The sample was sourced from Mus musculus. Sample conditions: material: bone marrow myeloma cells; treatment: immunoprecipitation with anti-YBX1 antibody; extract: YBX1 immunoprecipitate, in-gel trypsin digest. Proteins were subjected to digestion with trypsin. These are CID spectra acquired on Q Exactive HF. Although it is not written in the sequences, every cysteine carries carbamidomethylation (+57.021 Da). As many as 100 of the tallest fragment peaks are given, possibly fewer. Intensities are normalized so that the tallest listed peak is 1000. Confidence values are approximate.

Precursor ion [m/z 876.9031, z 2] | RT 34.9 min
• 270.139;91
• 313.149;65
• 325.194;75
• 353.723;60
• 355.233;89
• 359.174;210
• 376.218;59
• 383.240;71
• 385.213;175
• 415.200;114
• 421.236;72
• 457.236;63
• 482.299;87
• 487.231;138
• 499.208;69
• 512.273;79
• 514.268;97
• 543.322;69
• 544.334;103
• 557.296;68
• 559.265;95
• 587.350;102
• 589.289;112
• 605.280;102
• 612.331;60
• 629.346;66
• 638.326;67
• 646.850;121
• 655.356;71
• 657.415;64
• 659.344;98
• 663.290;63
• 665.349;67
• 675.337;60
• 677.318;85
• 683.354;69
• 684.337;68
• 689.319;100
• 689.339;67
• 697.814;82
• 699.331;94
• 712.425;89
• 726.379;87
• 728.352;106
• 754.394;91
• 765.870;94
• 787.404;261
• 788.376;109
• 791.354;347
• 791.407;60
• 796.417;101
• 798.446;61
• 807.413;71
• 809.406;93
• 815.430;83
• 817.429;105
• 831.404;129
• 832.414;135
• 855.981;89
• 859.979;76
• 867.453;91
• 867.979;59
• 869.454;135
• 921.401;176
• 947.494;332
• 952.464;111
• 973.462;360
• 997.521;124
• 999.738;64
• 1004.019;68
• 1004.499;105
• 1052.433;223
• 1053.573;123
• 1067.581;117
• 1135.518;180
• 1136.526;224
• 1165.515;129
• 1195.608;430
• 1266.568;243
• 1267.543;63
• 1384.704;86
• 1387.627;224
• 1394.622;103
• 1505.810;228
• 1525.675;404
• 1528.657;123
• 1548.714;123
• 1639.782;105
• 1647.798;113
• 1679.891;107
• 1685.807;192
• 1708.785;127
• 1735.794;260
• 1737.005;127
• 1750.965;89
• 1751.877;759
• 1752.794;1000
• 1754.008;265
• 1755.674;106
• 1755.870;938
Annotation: y3 385.213, y4 514.268, y5 677.318, y7 921.401, y8 1052.433, y9 1165.515, y10 1266.568, y11 1394.622, y11++ 697.814, y12 1525.675, b3 359.174, b4 487.231, b7 832.414, b6-H2O 683.354, b6-NH3 684.337, precursor 1752.794
Top hit: NLMQTLMEDYETHK [99%]
Mods: none
Monoisotopic mass: 1751.7859 Da
Precursor mass error: +3.3 ppm
Protein: PALM2-AKAP2 fusion protein (Pakap, O54931)
Protein's organism: Mus musculus
Measured neutral mass: 1751.792 Da